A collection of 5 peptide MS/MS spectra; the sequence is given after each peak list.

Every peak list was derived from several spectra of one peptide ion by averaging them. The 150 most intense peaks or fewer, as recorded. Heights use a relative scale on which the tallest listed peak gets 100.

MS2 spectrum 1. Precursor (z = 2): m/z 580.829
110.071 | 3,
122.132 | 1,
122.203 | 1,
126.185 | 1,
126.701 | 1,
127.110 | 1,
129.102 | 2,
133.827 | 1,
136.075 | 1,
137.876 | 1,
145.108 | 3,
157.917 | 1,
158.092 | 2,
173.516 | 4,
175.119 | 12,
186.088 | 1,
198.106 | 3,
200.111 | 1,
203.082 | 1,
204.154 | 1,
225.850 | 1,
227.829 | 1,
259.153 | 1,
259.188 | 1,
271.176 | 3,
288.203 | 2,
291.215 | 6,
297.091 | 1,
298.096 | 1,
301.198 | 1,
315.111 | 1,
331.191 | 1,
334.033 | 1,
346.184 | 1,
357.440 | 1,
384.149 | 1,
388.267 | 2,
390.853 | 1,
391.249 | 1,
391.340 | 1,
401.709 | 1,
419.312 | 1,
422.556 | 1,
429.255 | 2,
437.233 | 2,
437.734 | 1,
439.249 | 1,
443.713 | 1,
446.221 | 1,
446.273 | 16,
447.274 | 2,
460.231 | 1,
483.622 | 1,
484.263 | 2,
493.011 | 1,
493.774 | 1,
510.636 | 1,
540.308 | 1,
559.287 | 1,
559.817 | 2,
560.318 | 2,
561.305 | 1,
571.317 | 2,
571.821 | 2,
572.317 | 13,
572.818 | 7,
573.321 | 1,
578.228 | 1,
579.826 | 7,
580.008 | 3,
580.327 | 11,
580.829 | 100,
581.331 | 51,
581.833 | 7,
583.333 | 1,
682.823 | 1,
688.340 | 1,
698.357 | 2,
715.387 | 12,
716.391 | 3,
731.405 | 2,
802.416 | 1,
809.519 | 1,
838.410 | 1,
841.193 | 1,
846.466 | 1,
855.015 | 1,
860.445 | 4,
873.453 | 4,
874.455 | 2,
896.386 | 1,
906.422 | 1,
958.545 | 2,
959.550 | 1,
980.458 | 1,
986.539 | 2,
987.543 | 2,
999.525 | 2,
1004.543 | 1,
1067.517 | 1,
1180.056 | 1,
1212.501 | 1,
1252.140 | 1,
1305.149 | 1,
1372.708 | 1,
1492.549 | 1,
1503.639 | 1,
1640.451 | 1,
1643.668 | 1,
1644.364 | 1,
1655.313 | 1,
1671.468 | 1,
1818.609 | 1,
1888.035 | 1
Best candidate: [iTRAQ4plex]-REAVDSALR (99%)
Calculated mass: 1159.6431 Da
Fragment assignments:
175.119	y1+
288.203	y2+
446.273	y4+
561.305	y5+
731.405	y7+
860.445	y8+
715.387	b5+
802.416	b6+
401.709	b6++
873.453	b7+
437.233	b7++
986.539	b8+
493.774	b8++
158.092	y1-NH3+
271.176	y2-NH3+
484.263	b3-NH3+
583.333	b4-NH3+
698.357	b5-NH3+
958.545	a8+
571.821	prec-H2O++
572.317	prec-NH3++
580.829	prec++
145.108	whole tag
437.734	b7++ 13C
447.274	y4+ 13C
572.818	prec-NH3++ 13C
573.321	prec-NH3++ 13C2
581.331	prec++ 13C
581.833	prec++ 13C2
716.391	b5+ 13C
874.455	b7+ 13C
959.550	a8+ 13C
987.543	b8+ 13C

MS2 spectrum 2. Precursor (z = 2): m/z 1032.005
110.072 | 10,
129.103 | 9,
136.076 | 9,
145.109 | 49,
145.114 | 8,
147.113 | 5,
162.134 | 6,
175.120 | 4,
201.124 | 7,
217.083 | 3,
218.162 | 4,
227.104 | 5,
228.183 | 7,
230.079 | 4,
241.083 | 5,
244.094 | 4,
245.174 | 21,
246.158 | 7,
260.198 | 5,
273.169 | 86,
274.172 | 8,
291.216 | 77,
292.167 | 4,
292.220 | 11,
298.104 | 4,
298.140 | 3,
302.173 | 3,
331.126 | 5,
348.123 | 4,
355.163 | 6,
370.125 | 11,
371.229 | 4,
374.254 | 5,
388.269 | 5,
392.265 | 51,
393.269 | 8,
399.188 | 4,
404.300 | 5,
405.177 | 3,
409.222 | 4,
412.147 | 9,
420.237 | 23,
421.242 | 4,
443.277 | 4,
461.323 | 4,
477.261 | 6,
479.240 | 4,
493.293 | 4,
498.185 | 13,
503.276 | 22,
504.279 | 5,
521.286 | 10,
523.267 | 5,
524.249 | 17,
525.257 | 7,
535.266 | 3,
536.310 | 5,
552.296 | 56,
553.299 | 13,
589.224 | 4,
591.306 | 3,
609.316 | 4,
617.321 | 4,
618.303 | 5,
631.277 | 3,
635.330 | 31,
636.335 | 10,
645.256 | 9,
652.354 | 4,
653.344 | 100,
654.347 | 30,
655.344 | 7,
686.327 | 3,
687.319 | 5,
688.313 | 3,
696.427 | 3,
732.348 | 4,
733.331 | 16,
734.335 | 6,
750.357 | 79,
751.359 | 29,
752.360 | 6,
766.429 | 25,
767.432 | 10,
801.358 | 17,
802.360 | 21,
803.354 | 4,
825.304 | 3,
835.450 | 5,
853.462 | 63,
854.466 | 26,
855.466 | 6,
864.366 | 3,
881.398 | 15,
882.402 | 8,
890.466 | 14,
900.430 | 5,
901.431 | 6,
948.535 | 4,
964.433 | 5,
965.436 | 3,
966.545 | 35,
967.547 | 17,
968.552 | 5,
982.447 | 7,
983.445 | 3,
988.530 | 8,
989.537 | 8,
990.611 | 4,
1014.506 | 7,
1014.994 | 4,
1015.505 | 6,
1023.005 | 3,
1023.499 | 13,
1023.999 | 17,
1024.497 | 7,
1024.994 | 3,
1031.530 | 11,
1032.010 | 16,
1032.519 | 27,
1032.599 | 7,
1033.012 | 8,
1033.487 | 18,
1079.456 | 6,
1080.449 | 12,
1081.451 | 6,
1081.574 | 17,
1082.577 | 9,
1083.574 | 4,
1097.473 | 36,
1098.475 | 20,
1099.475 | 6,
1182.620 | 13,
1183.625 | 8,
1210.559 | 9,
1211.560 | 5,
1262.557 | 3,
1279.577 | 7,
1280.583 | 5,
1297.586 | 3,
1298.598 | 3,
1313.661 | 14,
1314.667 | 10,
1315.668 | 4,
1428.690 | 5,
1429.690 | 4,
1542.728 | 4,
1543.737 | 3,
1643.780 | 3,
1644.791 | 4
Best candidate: [iTRAQ4plex]-QFTNDMTDISITC[Carbamidomethyl]TK[iTRAQ4plex] (99%)
Calculated mass: 2061.9955 Da
Fragment assignments:
291.216	y1+
392.265	y2+
552.296	y3+
653.344	y4+
766.429	y5+
853.462	y6+
966.545	y7+
1081.574	y8+
1182.620	y9+
1313.661	y10+
1428.690	y11+
1542.728	y12+
1643.780	y13+
273.169	b1+
420.237	b2+
521.286	b3+
635.330	b4+
750.357	b5+
881.398	b6+
982.447	b7+
1097.473	b8+
1210.559	b9+
1297.586	b10+
374.254	y2-H2O+
535.266	y3-NH3+
835.450	y6-H2O+
948.535	y7-H2O+
503.276	b3-H2O+
617.321	b4-H2O+
618.303	b4-NH3+
732.348	b5-H2O+
733.331	b5-NH3+
864.366	b6-NH3+
964.433	b7-H2O+
1079.456	b8-H2O+
1080.449	b8-NH3+
1279.577	b10-H2O+
245.174	a1+
493.293	a3+
1023.005	prec-H2O++
1023.499	prec-NH3++
1032.010	prec++
201.124	int IS
217.083	int TD
230.079	int ND
302.173	int SIT
331.126	int TND
348.123	int DMT
145.109	whole tag
274.172	b1+ 13C
292.220	y1+ 13C
393.269	y2+ 13C
421.242	b2+ 13C
504.279	b3-H2O+ 13C
553.299	y3+ 13C
636.335	b4+ 13C
654.347	y4+ 13C
655.344	y4+ 13C2
734.335	b5-NH3+ 13C
751.359	b5+ 13C
752.360	b5+ 13C2
767.432	y5+ 13C
854.466	y6+ 13C
855.466	y6+ 13C2
882.402	b6+ 13C
965.436	b7-H2O+ 13C
967.547	y7+ 13C
968.552	y7+ 13C2
983.445	b7+ 13C
1023.999	prec-NH3++ 13C
1024.497	prec-NH3++ 13C2
1024.994	prec-NH3++ 13C3
1032.519	prec++ 13C
1033.012	prec++ 13C2
1081.451	b8-NH3+ 13C
1082.577	y8+ 13C
1083.574	y8+ 13C2
1098.475	b8+ 13C
1099.475	b8+ 13C2
1183.625	y9+ 13C
1211.560	b9+ 13C
1280.583	b10-H2O+ 13C
1298.598	b10+ 13C
1314.667	y10+ 13C
1315.668	y10+ 13C2
1429.690	y11+ 13C
1543.737	y12+ 13C
1644.791	y13+ 13C

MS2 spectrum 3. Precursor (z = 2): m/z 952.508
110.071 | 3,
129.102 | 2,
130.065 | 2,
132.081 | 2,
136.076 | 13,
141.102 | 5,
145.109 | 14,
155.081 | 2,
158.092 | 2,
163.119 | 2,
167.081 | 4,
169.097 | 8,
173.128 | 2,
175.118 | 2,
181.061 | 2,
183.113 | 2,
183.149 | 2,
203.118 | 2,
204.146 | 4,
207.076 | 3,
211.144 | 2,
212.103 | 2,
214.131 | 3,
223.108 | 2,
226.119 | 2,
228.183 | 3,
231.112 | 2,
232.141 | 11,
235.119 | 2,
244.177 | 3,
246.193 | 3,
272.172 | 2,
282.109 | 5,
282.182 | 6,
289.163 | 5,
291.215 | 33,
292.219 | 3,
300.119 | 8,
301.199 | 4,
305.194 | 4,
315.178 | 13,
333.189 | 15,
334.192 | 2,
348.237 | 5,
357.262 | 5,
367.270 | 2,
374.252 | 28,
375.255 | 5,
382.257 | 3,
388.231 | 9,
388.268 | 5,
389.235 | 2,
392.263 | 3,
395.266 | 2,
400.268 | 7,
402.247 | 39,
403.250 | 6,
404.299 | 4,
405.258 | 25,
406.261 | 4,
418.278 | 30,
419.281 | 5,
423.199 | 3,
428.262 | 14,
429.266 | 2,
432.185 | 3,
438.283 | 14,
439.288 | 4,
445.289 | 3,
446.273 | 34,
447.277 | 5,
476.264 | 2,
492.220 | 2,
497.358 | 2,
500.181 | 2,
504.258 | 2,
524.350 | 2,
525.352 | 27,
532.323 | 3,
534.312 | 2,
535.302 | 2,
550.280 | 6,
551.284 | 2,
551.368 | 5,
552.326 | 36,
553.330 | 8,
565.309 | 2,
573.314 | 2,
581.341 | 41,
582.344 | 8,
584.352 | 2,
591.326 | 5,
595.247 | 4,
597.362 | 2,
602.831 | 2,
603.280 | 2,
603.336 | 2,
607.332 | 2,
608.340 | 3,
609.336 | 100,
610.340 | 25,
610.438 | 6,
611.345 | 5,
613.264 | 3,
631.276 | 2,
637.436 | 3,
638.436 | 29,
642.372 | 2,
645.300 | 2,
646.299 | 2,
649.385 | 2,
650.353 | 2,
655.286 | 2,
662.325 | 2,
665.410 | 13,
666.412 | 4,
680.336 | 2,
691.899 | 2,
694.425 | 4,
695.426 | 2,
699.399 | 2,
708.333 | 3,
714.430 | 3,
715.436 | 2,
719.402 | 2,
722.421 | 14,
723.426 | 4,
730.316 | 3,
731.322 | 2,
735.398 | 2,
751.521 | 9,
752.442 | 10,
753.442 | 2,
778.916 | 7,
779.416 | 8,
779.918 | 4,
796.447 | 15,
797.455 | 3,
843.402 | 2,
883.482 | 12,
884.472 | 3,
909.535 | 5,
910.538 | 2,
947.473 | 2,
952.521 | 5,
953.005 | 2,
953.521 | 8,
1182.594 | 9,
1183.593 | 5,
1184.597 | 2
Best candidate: [iTRAQ4plex]-STIYIPSDMSLFNK[iTRAQ4plex] (99%)
Calculated mass: 1903.0005 Da
Fragment assignments:
291.215	y1+
405.258	y2+
552.326	y3+
665.410	y4+
752.442	y5+
883.482	y6+
1182.594	y9+
232.141	b1+
333.189	b2+
446.273	b3+
609.336	b4+
722.421	b5+
388.231	y2-NH3+
534.312	y3-H2O+
535.302	y3-NH3+
315.178	b2-H2O+
428.262	b3-H2O+
591.326	b4-H2O+
204.146	a1+
305.194	a2+
418.278	a3+
581.341	a4+
694.425	a5+
952.521	prec++
183.149	int IP-CO
211.144	int IP
282.109	int PSD-H2O
300.119	int PSD
631.276	int PSDMSL
136.076	imm. Y
145.109	whole tag
292.219	y1+ 13C
334.192	b2+ 13C
389.235	y2-NH3+ 13C
406.261	y2+ 13C
419.281	a3+ 13C
429.266	b3-H2O+ 13C
447.277	b3+ 13C
553.330	y3+ 13C
582.344	a4+ 13C
610.340	b4+ 13C
611.345	b4+ 13C2
666.412	y4+ 13C
695.426	a5+ 13C
723.426	b5+ 13C
753.442	y5+ 13C
884.472	y6+ 13C
1183.593	y9+ 13C
1184.597	y9+ 13C2

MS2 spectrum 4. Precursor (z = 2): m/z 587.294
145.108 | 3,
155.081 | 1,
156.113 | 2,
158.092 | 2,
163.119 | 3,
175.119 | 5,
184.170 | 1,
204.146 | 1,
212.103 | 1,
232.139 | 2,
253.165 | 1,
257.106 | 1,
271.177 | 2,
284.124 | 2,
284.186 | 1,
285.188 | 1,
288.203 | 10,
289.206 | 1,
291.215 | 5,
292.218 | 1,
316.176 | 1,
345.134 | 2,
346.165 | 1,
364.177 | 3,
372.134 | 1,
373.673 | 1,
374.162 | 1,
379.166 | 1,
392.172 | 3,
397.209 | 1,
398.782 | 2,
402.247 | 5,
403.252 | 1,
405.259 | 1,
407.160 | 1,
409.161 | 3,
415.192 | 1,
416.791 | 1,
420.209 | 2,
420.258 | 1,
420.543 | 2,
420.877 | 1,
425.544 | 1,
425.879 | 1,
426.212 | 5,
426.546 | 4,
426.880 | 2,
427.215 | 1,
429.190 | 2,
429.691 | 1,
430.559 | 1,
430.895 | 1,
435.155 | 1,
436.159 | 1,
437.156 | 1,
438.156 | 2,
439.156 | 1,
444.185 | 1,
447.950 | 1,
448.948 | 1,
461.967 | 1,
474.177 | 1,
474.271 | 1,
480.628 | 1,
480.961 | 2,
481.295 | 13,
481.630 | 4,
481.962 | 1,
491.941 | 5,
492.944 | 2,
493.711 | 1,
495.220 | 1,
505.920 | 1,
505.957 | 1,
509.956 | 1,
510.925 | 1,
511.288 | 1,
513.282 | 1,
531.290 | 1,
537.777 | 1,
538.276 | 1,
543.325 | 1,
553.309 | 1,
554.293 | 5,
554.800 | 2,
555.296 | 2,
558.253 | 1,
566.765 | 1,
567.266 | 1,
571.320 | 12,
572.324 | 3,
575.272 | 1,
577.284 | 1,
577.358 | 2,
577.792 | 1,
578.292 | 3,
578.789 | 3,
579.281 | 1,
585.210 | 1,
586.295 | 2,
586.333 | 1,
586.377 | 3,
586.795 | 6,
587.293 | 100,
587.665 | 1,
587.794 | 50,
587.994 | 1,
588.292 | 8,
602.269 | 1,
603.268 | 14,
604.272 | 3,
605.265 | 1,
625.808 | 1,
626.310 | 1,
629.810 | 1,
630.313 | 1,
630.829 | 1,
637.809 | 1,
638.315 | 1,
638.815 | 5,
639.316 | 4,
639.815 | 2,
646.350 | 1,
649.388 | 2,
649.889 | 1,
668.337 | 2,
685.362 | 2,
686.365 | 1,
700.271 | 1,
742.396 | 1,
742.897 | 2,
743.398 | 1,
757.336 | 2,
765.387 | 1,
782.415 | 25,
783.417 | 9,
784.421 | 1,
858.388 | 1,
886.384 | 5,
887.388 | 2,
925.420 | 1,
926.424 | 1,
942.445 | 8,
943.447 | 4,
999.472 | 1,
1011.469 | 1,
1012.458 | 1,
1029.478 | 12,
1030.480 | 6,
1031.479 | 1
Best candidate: [iTRAQ4plex]-SC[Carbamidomethyl]PNPGEIR (99%)
Calculated mass: 1172.5730 Da
Fragment assignments:
175.119	y1+
288.203	y2+
474.271	y4+
571.320	y5+
685.362	y6+
782.415	y7+
942.445	y8+
232.139	b1+
392.172	b2+
603.268	b4+
757.336	b6+
886.384	b7+
999.472	b8+
158.092	y1-NH3+
271.177	y2-NH3+
553.309	y5-H2O+
554.293	y5-NH3+
668.337	y6-NH3+
765.387	y7-NH3+
925.420	y8-NH3+
374.162	b2-H2O+
204.146	a1+
364.177	a2+
575.272	a4+
858.388	a7+
578.292	prec-H2O++
587.293	prec++
155.081	int PG
212.103	int PN
284.124	int PGE
372.134	int C[Carbamidomethyl]PN
397.209	int PGEI
495.220	int PNPGE
145.108	whole tag
289.206	y2+ 13C
555.296	y5-NH3+ 13C
572.324	y5+ 13C
578.789	prec-H2O++ 13C
579.281	prec-H2O++ 13C2
587.794	prec++ 13C
588.292	prec++ 13C2
604.272	b4+ 13C
605.265	b4+ 13C2
686.365	y6+ 13C
783.417	y7+ 13C
784.421	y7+ 13C2
887.388	b7+ 13C
926.424	y8-NH3+ 13C
943.447	y8+ 13C

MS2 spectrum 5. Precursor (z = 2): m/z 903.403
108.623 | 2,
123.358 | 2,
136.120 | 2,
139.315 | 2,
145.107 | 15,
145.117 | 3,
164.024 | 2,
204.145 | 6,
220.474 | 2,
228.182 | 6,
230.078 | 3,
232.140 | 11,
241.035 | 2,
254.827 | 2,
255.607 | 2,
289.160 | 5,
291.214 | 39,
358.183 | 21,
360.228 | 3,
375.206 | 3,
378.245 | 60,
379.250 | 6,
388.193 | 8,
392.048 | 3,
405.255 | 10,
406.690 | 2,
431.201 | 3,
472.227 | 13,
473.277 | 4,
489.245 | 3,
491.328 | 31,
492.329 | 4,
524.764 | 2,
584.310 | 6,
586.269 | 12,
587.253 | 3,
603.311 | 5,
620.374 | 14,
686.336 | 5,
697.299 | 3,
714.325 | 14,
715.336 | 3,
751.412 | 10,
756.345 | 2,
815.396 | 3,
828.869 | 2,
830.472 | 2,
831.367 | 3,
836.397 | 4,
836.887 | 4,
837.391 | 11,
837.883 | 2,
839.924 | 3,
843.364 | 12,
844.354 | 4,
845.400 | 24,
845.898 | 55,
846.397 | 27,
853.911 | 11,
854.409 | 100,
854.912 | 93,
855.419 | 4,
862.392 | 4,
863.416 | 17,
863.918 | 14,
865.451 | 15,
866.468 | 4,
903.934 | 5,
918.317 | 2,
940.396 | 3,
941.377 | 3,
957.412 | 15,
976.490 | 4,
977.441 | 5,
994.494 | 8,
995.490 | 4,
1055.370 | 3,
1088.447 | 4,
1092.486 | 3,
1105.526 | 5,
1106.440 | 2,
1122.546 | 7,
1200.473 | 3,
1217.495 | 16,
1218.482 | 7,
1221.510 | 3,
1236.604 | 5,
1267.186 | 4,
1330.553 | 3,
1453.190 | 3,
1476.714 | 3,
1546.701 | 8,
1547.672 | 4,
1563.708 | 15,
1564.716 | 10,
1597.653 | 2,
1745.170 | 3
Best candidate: [iTRAQ4plex]-SGS[Phospho]NNQENMEISK[iTRAQ4plex] (99%)
Calculated mass: 1804.7906 Da
Fragment assignments:
291.214	y1+
378.245	y2+
491.328	y3+
620.374	y4+
751.412	y5+
865.451	y6+
994.494	y7+
1122.546	y8+
1236.604	y9+
232.140	b1+
289.160	b2+
1055.370	b8+
360.228	y2-H2O+
976.490	y7-H2O+
489.245	y7-NH3++
1105.526	y8-NH3+
358.183	b3-H3PO4+
472.227	b4-H3PO4+
586.269	b5-H3PO4+
714.325	b6-H3PO4+
843.364	b7-H3PO4+
957.412	b8-H3PO4+
1088.447	b9-H3PO4+
1217.495	b10-H3PO4+
1330.553	b11-H3PO4+
204.145	a1+
854.409	prec-H3PO4++
145.107	whole tag
379.250	y2+ 13C
492.329	y3+ 13C
715.336	b6-H3PO4+ 13C
844.354	b7-H3PO4+ 13C
854.912	prec-H3PO4++ 13C
855.419	prec-H3PO4++ 13C2
866.468	y6+ 13C
995.490	y7+ 13C
1218.482	b10-H3PO4+ 13C

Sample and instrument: Organism(s): Plasmodium falciparum. How were the ions fragmented? By HCD.